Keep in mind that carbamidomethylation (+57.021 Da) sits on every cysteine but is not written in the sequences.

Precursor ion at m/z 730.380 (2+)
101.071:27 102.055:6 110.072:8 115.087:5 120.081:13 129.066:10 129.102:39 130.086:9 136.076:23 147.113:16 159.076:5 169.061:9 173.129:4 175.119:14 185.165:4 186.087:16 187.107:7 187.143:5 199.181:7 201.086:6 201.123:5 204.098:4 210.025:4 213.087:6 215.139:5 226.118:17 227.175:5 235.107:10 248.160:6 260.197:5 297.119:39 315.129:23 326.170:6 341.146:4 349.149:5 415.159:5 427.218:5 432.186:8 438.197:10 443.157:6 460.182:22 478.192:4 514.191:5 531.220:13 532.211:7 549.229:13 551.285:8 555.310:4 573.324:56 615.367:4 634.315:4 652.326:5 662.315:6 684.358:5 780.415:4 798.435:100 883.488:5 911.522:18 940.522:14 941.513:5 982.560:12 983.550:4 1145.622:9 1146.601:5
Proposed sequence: QGQ[+0.9840]YAIPQPDLTK
Assignment confidence: 60%
Could also be: Q[+0.9840]GQYAIPQPDLTK (prob. 30%)
These differ only in where the modification sits.
From protein: Poly(rC)-binding protein 2 (PCBP2, Q15366); Location: 233-245; Organism: Homo sapiens
Assignments for the first candidate: {"y(1)": 147.11, "y(2)": 248.16, "y(5)": 573.32, "y(7)": 798.44, "y(8)": 911.52, "y(9)": 982.56, "y(10)": 1145.62, "b(2)": 186.09, "b(3)": 315.13, "b(4)": 478.19, "b(5)": 549.23, "b(6)": 662.32, "y(1)-H2O": 129.10, "y(1)-NH3": 130.09, "y(5)-H2O": 555.31, "y(6)-NH3": 684.36, "b(2)-NH3": 169.06, "b(3)-H2O": 297.12, "b(4)-H2O": 460.18, "b(5)-H2O": 531.22, "a(1)": 101.07, "a(6)": 634.32, "internal LT-CO": 187.14, "internal PD": 213.09, "internal LT": 215.14, "internal PQ": 226.12, "internal YA": 235.11, "internal PDL": 326.17, "internal QPD": 341.15, "internal PDLT": 427.22, "internal PQPD": 438.20, "internal PQPDL": 551.29, "internal PQPDLT": 652.33, "Imm-Y": 136.08}

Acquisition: Material from Homo sapiens was analysed. Conditions of this sample: strain: primary erythroid progenitor (CFU-E) cells; material: whole cell lysate; clinical group: healthy donor; treatment: unstimulated, growth factor deprived; method: label-free LC-MS/MS, Q Exactive. Fragmentation type: HCD.